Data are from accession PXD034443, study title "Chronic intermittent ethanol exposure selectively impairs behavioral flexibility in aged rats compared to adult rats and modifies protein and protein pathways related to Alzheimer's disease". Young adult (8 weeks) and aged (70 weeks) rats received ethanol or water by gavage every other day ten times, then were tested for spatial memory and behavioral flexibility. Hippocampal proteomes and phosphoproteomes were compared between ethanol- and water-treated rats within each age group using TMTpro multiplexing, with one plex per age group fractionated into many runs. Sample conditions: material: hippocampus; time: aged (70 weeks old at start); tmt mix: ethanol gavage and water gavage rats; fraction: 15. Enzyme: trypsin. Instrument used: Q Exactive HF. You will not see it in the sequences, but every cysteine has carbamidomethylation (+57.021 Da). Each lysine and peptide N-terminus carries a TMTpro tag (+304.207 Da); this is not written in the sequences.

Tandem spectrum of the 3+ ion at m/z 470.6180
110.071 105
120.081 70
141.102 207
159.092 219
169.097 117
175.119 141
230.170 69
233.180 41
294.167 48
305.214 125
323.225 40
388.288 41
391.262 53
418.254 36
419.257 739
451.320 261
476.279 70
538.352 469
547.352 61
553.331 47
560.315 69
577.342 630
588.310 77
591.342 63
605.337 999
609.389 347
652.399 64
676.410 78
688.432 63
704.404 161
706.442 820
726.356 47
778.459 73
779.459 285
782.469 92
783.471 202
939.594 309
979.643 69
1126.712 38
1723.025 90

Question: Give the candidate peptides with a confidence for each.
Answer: NWVPASK (prob. 0.99)

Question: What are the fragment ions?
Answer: 141.10 is internal PA-CO, 159.09 is W immonium, 169.10 is internal PA, 305.21 is intact tag, 391.26 is a1, 419.26 is b1, 451.32 is y1, 538.35 is y2, 577.34 is a2, 588.31 is b2-NH3, 605.34 is b2, 609.39 is y3, 676.41 is a3, 688.43 is y4-H2O, 704.40 is b3, 706.44 is y4

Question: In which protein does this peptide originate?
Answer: Homer protein homolog 2 (Homer2, O88801), residues 23 to 29.

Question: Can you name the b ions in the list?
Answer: b1, b2 and b3.